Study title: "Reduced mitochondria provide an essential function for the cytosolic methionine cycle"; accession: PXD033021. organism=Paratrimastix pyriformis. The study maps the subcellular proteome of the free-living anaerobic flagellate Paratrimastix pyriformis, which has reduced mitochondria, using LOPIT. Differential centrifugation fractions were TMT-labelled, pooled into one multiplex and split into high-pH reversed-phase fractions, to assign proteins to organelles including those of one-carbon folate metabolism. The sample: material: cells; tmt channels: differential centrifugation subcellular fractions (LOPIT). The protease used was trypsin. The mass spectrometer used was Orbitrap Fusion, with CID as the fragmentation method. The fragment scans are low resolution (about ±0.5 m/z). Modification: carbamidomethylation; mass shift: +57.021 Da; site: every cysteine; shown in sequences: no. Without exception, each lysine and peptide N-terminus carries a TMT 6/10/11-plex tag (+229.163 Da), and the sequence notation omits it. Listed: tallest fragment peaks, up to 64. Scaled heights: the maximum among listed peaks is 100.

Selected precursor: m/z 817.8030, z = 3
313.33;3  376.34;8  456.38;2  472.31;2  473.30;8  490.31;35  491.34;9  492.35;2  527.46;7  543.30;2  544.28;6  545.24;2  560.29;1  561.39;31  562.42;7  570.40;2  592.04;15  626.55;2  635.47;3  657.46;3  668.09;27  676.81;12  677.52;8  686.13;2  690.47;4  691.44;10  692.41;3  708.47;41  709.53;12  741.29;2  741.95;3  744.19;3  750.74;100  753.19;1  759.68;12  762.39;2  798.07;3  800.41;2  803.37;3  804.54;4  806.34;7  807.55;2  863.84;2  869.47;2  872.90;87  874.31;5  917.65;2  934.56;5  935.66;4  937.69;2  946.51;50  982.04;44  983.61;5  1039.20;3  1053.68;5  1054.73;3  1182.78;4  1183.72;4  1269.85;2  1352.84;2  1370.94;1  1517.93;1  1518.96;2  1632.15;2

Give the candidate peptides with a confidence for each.
LLNSPDLAESTFLIFANK [secure]

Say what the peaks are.
376.34 y1
456.38 b2
472.31 y2-H2O
473.30 y2-NH3
490.31 y2
491.34 y2 M+1
544.28 y3-NH3
545.24 y3-NH3 M+1
561.39 y3
562.42 y3 M+1
570.40 b3
592.04 b9^2 or y8^2
657.46 b4
676.81 b11-H2O^2
686.13 b11^2
690.47 y4-H2O
708.47 y4
709.53 y4 M+1
750.74 b12-H2O^2
759.68 b12^2
804.54 y5-NH3
872.90 b14^2
934.56 y6
946.51 b15^2
982.04 b16^2
1053.68 b8
1054.73 b8 M+1
1517.93 b12

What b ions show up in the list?
b2, b3, b4, b8, b11, b12, b14, b15 and b16.

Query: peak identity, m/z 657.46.
m/z 657.46, ion b4, the first 4 residues (LLNS), charge 1+.

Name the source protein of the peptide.
ADP-ribosylation factor 1 (PAPYR_5958, A0ABQ8UJ82), residues 119 to 136.